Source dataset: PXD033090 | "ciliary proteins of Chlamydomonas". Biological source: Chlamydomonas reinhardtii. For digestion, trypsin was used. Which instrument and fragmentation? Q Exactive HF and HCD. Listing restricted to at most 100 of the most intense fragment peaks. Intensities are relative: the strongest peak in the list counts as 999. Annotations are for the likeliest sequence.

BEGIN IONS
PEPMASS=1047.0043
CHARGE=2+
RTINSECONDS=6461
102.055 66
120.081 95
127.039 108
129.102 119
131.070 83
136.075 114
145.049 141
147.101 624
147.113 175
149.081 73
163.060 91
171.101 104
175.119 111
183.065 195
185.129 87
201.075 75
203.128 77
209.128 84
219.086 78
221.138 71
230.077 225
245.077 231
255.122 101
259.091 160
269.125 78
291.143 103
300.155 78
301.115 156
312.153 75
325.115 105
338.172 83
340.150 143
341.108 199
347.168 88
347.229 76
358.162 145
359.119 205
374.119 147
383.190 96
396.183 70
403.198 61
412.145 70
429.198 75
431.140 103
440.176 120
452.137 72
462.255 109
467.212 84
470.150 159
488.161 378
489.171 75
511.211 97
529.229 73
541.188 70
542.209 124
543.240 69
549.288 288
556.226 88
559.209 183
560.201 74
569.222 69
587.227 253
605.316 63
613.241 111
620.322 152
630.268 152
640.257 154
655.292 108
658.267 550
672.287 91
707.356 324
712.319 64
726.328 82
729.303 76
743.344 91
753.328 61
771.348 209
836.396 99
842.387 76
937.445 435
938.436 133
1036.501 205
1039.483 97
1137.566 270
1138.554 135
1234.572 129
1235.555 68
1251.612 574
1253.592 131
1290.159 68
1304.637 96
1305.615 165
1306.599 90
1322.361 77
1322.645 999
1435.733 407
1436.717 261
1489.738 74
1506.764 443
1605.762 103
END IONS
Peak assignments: 147.113 = y1 +K; 347.229 = y3 +TV; 462.255 = y4 +D; 549.288 = y5 +S; 620.322 = y6 +A; 707.356 = y7 +S; 836.396 = y8 +E; 937.445 = y9 +T; 1137.566 = y11 +TV; 1251.612 = y12 +N; 1322.645 = y13 +A; 1435.733 = y14 +I; 1506.764 = y15 +A; 230.077 = b3 +GGD; 359.119 = b4 +E; 488.161 = b5 +E; 587.227 = b6 +V; 658.267 = b7 +A; 771.348 = b8 +I; 842.387 = b9 +A; 129.102 = y1-H2O; 1234.572 = y12-NH3; 1304.637 = y13-H2O; 1305.615 = y13-NH3; 1489.738 = y15-NH3; 341.108 = b4-H2O; 470.150 = b5-H2O; 569.222 = b6-H2O; 640.257 = b7-H2O; 630.268 = a7; 185.129 = int AI; 245.077 = int DE; 259.091 = int EE; 300.155 = int EVA; 340.150 = int EEV-H2O; 358.162 = int EEV; 374.119 = int DEE; 429.198 = int EEVA; 431.140 = int GDEE; 102.055 = imm. E
Sequence: GGDEEVAIANTVTESASDTVK
Conf.: very high, 99%
Mods: none
Molecular formula: C85H141N23O38
Calculated monoisotopic mass: 2091.9808 Da
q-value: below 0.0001
From protein: TmcB/TmcC TPR repeats domain-containing protein (CHLRE_01g003950v5, A0A2K3E4X2)
Residues: 811-831
Species: Chlamydomonas reinhardtii
Precursor neutral mass: 2091.994 Da
Residues whose order the peaks leave open: G1-D3, T11-V12, T19-V20